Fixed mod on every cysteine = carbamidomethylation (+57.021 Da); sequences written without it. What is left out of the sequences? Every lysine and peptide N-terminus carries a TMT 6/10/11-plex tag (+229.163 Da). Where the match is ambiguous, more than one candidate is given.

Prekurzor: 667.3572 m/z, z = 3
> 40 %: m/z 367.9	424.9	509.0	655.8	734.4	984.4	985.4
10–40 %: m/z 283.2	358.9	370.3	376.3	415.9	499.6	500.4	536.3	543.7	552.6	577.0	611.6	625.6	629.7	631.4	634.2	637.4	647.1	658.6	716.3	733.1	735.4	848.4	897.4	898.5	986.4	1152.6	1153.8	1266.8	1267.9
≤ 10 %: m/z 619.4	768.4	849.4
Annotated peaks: {"376.3": "y1 +K", "536.3": "y2 +C", "637.4": "y3 +T", "734.4": "y4 +P", "367.9": "y4(2+)", "848.4": "y5 +N", "424.9": "y5(2+)", "509.0": "y7(2+) +PA", "552.6": "y8(2+) +S", "768.4": "b4", "897.4": "b5 +E", "984.4": "b6 +S", "1152.6": "b8 +PA", "577.0": "b8(2+)", "1266.8": "b9 +N", "634.2": "b9(2+)", "733.1": "b11(2+) +PT", "619.4": "y3-H2O", "735.4": "y4 13C", "898.5": "b5 13C", "985.4": "b6 13C", "1153.8": "b8 13C"}
Putative peptide: YVYLESPANPTCK (99%)
Modifications: only the fixed ones; Precursor mass error: +0.4 ppm; Share of listed intensity explained: 65%; Species: Paratrimastix pyriformis; Measured neutral mass: 1999.050 Da

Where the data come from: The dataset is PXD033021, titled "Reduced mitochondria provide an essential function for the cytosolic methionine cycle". Origin (species): Paratrimastix pyriformis. Conditions of this sample: material: cells; tmt channels: differential centrifugation subcellular fractions (LOPIT). Peptides were generated by digestion with trypsin. Recorded with CID fragmentation (instrument: Orbitrap Fusion). The fragment scans are low resolution (about ±0.5 m/z).